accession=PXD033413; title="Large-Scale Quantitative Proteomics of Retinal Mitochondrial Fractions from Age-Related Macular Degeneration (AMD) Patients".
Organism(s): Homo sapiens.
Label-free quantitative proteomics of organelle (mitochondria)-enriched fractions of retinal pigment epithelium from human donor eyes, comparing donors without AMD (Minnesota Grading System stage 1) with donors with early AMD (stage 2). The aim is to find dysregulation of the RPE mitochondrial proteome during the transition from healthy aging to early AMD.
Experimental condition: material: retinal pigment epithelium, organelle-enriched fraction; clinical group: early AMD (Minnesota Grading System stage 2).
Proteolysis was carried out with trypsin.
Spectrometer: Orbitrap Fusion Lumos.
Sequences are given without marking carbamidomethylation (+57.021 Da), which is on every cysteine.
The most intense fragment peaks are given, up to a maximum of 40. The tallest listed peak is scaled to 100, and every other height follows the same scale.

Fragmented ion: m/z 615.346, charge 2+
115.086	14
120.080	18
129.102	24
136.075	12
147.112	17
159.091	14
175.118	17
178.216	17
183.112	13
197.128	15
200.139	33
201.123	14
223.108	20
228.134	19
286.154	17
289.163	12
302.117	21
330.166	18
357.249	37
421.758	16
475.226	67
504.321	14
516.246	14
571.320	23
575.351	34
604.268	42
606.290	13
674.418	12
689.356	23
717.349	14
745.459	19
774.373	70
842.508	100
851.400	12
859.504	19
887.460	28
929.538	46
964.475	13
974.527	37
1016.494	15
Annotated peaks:
115.086  a2
120.080  immonium F
129.102  y1-H2O
147.112  y1
357.249  y3
504.321  y4
571.320  y11-NH3++
575.351  y5
745.459  y7
859.504  y8
974.527  y9
Top candidate: AAIDNGLAFPLK
Estimated probability: 99%
Other contenders: none found
Modified residues: none; Chemical formula: C57H92N14O16; Matched intensity: 26%; Cleavages seen: 7 of 11; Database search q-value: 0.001; Protein match: Phosphatidylinositol 4-kinase type 2-alpha (PI4K2A, Q9BTU6); Position in protein: 343-354; Taxon: Homo sapiens; Measured neutral mass: 1228.677 Da; Specificity: one end was not made by the enzyme